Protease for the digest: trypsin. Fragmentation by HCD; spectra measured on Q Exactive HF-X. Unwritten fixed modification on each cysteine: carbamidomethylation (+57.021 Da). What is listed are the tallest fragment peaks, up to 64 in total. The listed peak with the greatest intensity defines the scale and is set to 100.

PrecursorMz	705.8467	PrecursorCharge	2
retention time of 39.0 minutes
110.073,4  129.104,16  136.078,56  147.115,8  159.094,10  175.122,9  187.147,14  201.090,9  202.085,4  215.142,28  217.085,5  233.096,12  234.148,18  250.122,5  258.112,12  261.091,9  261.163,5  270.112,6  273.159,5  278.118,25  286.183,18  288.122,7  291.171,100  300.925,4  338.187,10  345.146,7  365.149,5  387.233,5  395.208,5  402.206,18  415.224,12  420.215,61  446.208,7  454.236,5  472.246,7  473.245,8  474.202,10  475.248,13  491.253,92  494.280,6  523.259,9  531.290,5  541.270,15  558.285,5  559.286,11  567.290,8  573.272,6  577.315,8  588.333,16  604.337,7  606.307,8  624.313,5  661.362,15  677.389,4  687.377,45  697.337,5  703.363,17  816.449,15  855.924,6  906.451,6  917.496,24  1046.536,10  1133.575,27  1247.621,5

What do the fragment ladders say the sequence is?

Precursor m/z 705.8467 at 2+ works out to 1409.679 Da neutral mass.

Beginning at water plus a proton (19.018), read the y ions from the C-terminus:
y1 175.122: +156.104 = R
y2 338.187: +163.065 = Y
y3 475.248: +137.061 = H
y4 588.333: +113.085 = L/I
y5 703.363: +115.030 = D
y6 816.449: +113.086 = L/I
y7 917.496: +101.047 = T
y8 1046.536: +129.040 = E
y9 1133.575: +87.039 = S
y10 1247.621: +114.046 = N
Final y -> MH+: 163.07 = Y

The b series goes from the N-terminus, and its starting value is a proton (1.007):
b2 278.118: +277.111 = a gap that could be N + Y
b3 365.149: +87.031 = S

Match = YNSETLDIHYR, mass (calc.) = 1409.658 Da. Note that the steps do not separate L from I.

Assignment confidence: 99%
Peak identities: 110.073 (immonium H); 136.078 (immonium Y); 175.122 (y1); 250.122 (a2); 261.091 (b2-NH3); 278.118 (b2); 338.187 (y2); 365.149 (b3); 475.248 (y3); 558.285 (y9-H2O++); 567.290 (y9++); 588.333 (y4); 624.313 (y10++); 697.337 (prec-NH3++); 703.363 (y5); 816.449 (y6); 917.496 (y7); 1046.536 (y8); 1133.575 (y9); 1247.621 (y10)